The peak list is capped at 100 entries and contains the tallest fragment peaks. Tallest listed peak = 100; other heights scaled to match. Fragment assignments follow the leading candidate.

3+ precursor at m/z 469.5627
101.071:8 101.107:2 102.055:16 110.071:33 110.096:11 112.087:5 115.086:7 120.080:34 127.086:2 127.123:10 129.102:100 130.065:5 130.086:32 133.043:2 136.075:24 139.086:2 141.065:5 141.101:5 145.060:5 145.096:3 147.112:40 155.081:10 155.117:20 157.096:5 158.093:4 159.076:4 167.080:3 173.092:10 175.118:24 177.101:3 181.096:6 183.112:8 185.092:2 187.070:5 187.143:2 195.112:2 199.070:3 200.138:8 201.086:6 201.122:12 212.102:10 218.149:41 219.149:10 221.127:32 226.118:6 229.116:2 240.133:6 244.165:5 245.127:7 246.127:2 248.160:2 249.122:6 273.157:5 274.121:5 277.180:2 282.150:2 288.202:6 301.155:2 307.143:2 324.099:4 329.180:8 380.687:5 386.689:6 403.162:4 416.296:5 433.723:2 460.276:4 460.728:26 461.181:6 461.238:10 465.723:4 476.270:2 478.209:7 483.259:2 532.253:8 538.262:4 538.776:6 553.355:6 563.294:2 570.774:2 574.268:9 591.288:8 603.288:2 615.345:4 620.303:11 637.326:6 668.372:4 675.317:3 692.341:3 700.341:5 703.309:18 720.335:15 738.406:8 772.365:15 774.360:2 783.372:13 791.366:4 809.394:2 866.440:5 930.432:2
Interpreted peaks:
mz,ion
175.12,y(1)+ +R
288.20,y(2)+ +L
416.30,y(3)+ +K
553.36,y(4)+ +H
277.18,y(4)++
465.72,y(7)++ +M[Oxidation]DD
249.12,b(2)+ +TF
158.09,y(1)-NH3+
200.14,y(3)-NH3++
866.44,y(7)-CH4SO+
433.72,y(7)-CH4SO++
570.77,y(9)-H2O++
221.13,a(2)+
101.11,imm. K
102.06,imm. E
110.07,imm. H
112.09,imm. R-NH3
120.08,imm. F
Top hit: TFEVM[Oxidation]DDHKLR
Match confidence: 99%
Mods: oxidation on M5
Explained intensity: 22%
Cleavages seen: 6 of 10
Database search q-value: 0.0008
Neutral mass: 1405.666 Da
Residues whose order the peaks leave open: T1-F2, E3-V4, M5-D7

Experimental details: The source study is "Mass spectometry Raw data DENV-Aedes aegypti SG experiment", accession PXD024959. The study covers Aedes aegypti and Dengue virus. Cleaved with trypsin.